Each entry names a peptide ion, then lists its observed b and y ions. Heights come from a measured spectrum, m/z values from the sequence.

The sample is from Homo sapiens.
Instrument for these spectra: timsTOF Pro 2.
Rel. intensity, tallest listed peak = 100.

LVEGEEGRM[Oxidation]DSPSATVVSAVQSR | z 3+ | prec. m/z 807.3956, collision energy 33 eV
423.246 86 y_8++
528.266 100 b_5
560.315 85 y_5
610.267 12 b_11++
647.347 95 y_6
746.416 91 y_7
788.351 58 b_15++
837.886 94 b_16++
845.484 79 y_8
887.420 55 b_17++
930.936 71 b_18++
946.532 54 y_9
1104.514 49 y_21++
1219.526 15 b_11
1674.764 71 b_16

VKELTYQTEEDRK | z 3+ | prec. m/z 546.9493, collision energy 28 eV
303.214 29 y_2
357.213 49 b_3
389.190 32 y_6++
418.241 34 y_3
453.220 23 y_7++
470.297 16 b_4
534.751 21 y_8++
547.283 100 y_4
571.345 28 b_5
585.275 20 y_9++
641.817 34 y_10++
676.326 50 y_5
706.339 54 y_11++
734.408 32 b_6
770.386 30 y_12++
777.374 38 y_6
862.467 33 b_7
905.432 9 y_7
963.515 9 b_8
1068.496 21 y_8
1169.543 33 y_9

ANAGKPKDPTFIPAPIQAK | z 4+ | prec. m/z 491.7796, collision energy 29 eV
314.146 68 b_4
346.208 43 y_3
362.721 57 y_7++
391.711 51 b_8++
442.241 34 b_5
459.293 74 y_4
490.762 49 b_10++
492.797 25 y_9++
539.294 44 b_6
543.321 43 y_10++
556.345 60 y_5
564.296 49 b_11++
620.838 71 b_12++
627.382 34 y_6
667.389 10 b_7
713.409 19 y_13++
724.435 100 y_7
782.416 35 b_8
879.468 39 b_9
980.516 9 b_10
984.588 35 y_9
1127.584 31 b_11

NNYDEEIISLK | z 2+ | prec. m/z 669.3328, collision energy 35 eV
347.229 52 y_3
392.156 21 b_3
460.313 49 y_4
573.397 43 y_5
636.226 45 b_5
702.440 42 y_6
831.482 35 y_7
878.353 19 b_7
946.509 100 y_8
1109.573 28 y_9

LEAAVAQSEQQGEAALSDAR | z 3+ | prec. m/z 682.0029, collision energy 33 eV
314.171 85 b_3
385.208 87 b_4
448.215 45 y_4
484.277 100 b_5
509.252 67 y_10++
555.314 33 b_6
561.299 72 y_5
632.336 38 y_6
681.318 82 y_13++
683.372 94 b_7
703.373 99 y_7
770.404 60 b_8
780.866 78 y_15++
830.400 69 y_16++
832.416 58 y_8
889.437 85 y_9
899.447 29 b_9
1017.496 49 y_10
1027.505 69 b_10
1145.555 26 y_11
1155.564 84 b_11
1274.597 13 y_12
1361.629 54 y_13

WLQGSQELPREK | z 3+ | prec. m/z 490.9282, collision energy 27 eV
265.158 18 y_4++
300.171 24 b_2
321.700 19 y_5++
432.257 16 y_3
485.251 20 b_4
493.767 23 y_8++
522.278 20 y_9++
529.309 100 y_4
572.283 17 b_5
586.307 20 y_10++
642.393 12 y_5
642.849 38 y_11++
700.341 15 b_6
771.436 9 y_6
829.384 12 b_7
899.495 22 y_7
986.527 6 y_8
1043.548 15 y_9